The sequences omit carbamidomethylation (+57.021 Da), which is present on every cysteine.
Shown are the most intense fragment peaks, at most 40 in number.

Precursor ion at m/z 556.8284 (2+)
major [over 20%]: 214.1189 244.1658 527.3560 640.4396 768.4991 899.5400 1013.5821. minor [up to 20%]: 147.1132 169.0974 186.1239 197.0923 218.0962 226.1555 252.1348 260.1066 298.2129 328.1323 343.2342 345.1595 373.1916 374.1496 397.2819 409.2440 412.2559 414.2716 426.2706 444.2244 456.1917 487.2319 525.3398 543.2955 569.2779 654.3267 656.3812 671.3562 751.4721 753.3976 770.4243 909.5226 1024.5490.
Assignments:
ion	m/z
y1 +K	147.1132
y2 +P	244.1658
y3 +V	343.2342
y4 +A	414.2716
y5 +I	527.3560
y6 +L	640.4396
y7 +Q	768.4991
y8 +M	899.5400
y9 +N	1013.5821
b2 +VN	214.1189
b3 +M	345.1595
b7	770.4243
y2-H2O	226.1555
y7-NH3	751.4721
b2-NH3	197.0923
b3-NH3	328.1323
b4-NH3	456.1917
b5-NH3	569.2779
b7-NH3	753.3976
a2	186.1239
int MQ	260.1066
int LIA	298.2129
int MQL	373.1916
int NMQ	374.1496
int LIAV	397.2819
int QLIA	426.2706
int NMQL	487.2319
Putative peptide: VNMQLIAVPK [99%]
Modifications: none
Elemental formula: C50H89N13O13S
Explained intensity: 84%
Bond coverage: 9 of 9
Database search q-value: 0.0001
Organism: Trichoplusia ni
Precursor neutral mass: 1111.642 Da
Residues the ladder does not order: none

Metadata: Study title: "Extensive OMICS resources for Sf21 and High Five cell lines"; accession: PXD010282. Species listed for the study: Spodoptera frugiperda and Trichoplusia ni. The digest was prepared with trypsin. Fragments with a clear isotope pattern were recalculated as singly charged ions.